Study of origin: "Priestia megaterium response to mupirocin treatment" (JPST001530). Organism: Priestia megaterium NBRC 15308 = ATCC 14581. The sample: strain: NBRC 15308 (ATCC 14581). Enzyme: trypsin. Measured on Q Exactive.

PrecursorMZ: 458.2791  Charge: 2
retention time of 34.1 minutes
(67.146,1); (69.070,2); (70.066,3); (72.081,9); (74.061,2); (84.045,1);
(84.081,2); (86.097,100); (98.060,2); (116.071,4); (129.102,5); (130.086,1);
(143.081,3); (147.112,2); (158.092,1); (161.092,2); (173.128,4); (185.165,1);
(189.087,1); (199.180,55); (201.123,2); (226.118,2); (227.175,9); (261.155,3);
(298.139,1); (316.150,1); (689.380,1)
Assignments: y1+ (147.112), y2+ (261.155), y6+ (689.380), b2+ (227.175), y1-H2O+ (129.102), y1-NH3+ (130.086), a2+ (199.180), internal VT-CO (173.128), internal VT (201.123), internal VTD-H2O (298.139), internal VTD (316.150), V immonium (72.081), T immonium (74.061), K-NH3 immonium (84.081), L/I immonium (86.097)
Ranking:
1. LIVTDINK | 90%
Mods: none; Calculated mass: 914.5437 Da; Matched intensity: 90%; Bonds covered: 3 of 7; Protein match: Leucine dehydrogenase (ldh, A0A0B6AUL4); Position in protein: 199-206; Neutral mass: 914.544 Da; Order not fixed by the main ion series: V3-I6